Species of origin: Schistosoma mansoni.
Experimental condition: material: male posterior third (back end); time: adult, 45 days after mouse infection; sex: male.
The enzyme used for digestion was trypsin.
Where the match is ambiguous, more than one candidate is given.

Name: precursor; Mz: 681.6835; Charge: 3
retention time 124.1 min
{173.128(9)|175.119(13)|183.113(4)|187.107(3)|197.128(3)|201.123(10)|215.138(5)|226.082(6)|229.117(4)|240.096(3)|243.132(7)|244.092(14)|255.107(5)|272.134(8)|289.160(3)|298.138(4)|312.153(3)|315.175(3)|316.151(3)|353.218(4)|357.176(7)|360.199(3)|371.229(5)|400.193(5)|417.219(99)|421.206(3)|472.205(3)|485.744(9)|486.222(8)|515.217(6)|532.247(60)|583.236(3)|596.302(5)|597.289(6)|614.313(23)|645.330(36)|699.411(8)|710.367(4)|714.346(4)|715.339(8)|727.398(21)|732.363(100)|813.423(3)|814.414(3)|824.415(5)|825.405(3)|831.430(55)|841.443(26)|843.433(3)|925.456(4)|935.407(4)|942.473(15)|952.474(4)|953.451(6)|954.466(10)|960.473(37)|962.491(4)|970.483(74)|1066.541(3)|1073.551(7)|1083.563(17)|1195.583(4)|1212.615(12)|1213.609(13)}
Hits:
* KLEQDINELEVSLDGANR (prob. 99%)
Monoisotopic mass: 2042.0280 Da
Backbone bonds with an ion: 14 of 17
Observed mass: 2042.029 Da
Stretches of unproven order: K1-E3, Q4-D5
Assignments:
175.119 → y1
289.160 → y2
360.199 → y3
417.219 → y4
532.247 → y5
645.330 → y6
732.363 → y7
831.430 → y8
960.473 → y9
1073.551 → y10
371.229 → b3
614.313 → b5
727.398 → b6
841.443 → b7
970.483 → b8
485.744 → b8^2
1083.563 → b9
1212.615 → b10
272.134 → y2-NH3
400.193 → y4-NH3
515.217 → y5-NH3
714.346 → y7-H2O
715.339 → y7-NH3
813.423 → y8-H2O
353.218 → b3-H2O
596.302 → b5-H2O
597.289 → b5-NH3
710.367 → b6-NH3
824.415 → b7-NH3
952.474 → b8-H2O
953.451 → b8-NH3
1066.541 → b9-NH3
1195.583 → b10-NH3
173.128 → int. SL-CO
183.113 → int. SL-H2O
187.107 → int. VS
201.123 → int. SL
215.138 → int. LE-CO
229.117 → int. DI
243.132 → int. LE
244.092 → int. QD
298.138 → int. EVS-H2O
316.151 → int. EVS
357.176 → int. QDI
472.205 → int. DINE
486.222 → int. LEQD
1213.609 → b10 13C